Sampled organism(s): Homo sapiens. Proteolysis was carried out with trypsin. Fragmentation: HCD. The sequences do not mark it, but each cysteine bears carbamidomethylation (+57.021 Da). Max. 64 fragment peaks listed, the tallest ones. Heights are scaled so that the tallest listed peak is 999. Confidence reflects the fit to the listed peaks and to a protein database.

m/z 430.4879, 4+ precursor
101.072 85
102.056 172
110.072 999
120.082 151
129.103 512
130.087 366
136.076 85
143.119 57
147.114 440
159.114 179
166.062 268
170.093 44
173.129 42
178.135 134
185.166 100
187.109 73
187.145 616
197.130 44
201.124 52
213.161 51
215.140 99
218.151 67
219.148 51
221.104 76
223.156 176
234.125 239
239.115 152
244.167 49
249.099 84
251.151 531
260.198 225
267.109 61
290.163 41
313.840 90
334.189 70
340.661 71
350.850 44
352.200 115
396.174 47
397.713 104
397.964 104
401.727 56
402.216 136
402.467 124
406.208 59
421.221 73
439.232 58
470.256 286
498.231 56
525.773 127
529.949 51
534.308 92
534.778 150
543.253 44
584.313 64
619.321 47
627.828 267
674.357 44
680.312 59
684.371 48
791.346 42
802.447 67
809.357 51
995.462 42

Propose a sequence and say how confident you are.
{"LHTLSVEHQREELK": 0.99}

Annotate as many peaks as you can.
110.072 is imm(H) | 187.145 is internal TL-CO | 251.151 is b2 | 129.103 is y1-H2O | 147.114 is y1 | 130.087 is y1-NH3 | 470.256 is y7^2 | 627.828 is y10^2 | 260.198 is y2 | 159.114 is internal SV-CO | 223.156 is a2 | 102.056 is imm(E) | 239.115 is internal HT | 534.778 is y8^2 | 402.216 is y13^4 | 525.773 is y8-H2O^2 | 402.467 is y13^4+i | 352.200 is b3 | 215.140 is internal TL | 534.308 is b5-H2O | 313.840 is y7^3 | 101.072 is imm(Q) | 249.099 is internal EH-H2O | 221.104 is internal HT-H2O | 187.109 is internal SV | 334.189 is b3-H2O | 802.447 is y6 | 584.313 is y9^2 | 267.109 is internal EH | 439.232 is internal HTLS | 401.727 is y6^2 | 201.124 is internal LS | 684.371 is y11^2 | 619.321 is y10-NH3^2 | 543.253 is internal QREE | 197.130 is internal TL-H2O | 173.129 is internal LS-CO